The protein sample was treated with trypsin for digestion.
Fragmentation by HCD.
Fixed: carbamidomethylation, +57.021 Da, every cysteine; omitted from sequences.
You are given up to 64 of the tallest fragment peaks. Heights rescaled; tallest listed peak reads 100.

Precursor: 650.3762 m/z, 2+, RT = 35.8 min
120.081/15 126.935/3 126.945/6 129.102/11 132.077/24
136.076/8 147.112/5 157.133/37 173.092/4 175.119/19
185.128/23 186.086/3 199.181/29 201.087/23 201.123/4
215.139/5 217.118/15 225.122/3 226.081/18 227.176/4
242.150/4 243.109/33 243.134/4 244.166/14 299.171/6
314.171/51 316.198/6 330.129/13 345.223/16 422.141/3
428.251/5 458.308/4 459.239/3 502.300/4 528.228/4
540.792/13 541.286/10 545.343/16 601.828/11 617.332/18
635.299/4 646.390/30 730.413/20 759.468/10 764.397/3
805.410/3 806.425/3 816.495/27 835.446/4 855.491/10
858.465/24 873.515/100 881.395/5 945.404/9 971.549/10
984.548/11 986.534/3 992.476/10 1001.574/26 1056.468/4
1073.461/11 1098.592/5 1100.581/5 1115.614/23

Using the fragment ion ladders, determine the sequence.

The precursor, m/z 650.3762 with charge state 2+, has neutral mass 1298.738 Da.

y series, C-terminal residue first, counted from water plus a proton (19.018):
y1 175.119: +156.101 = R
y3 345.223: +170.104 = maybe A + V, or G + L/I; order not shown
y4 458.308: +113.085 = L/I
y5 545.343: +87.035 = S
y6 646.390: +101.047 = T
y7 759.468: +113.078 = L/I
y8 816.495: +57.027 = G
y9 873.515: +57.020 = G
y10 1001.574: +128.059 = Q
y11 1115.614: +114.040 = N
Interval from the last y ion to the full peptide (MH+): 184.13 = maybe A + L/I; order not shown

b series | from N-terminus | start H+ (1.007):
b2 185.128: +184.121 = maybe A + L/I; order not shown
b3 299.171: +114.043 = N

That gives [gap 184.121]NQGGLTSL[gap 170.104]R; these steps do not settle the rest. L is written for L/I.

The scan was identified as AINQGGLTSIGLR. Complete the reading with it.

184.121 Da is AI, whose residues add up to 184.121.
170.104 Da is GL, whose residues add up to 170.106.
Whole peptide: calculated 1298.731 Da, measured 1298.738.

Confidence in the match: near certain, 99%
Peaks accounted for: [(175.12, "y1"), (345.22, "y3"), (458.31, "y4"), (545.34, "y5"), (646.39, "y6"), (759.47, "y7"), (816.50, "y8"), (873.52, "y9"), (1001.57, "y10"), (1115.61, "y11"), (185.13, "b2"), (299.17, "b3"), (428.25, "y9-H2O 2+"), (984.55, "y10-NH3"), (1098.59, "y11-NH3"), (157.13, "a2"), (186.09, "QG internal"), (201.12, "SI internal"), (215.14, "LT internal"), (243.11, "NQ internal")]
Probable second peptide in the scan: AEEIQIDVVER, 2+, precursor 650.84. Ions: b2 201.09, b3 330.13, y4 502.30, y6 730.41, y7 858.47, y8 971.55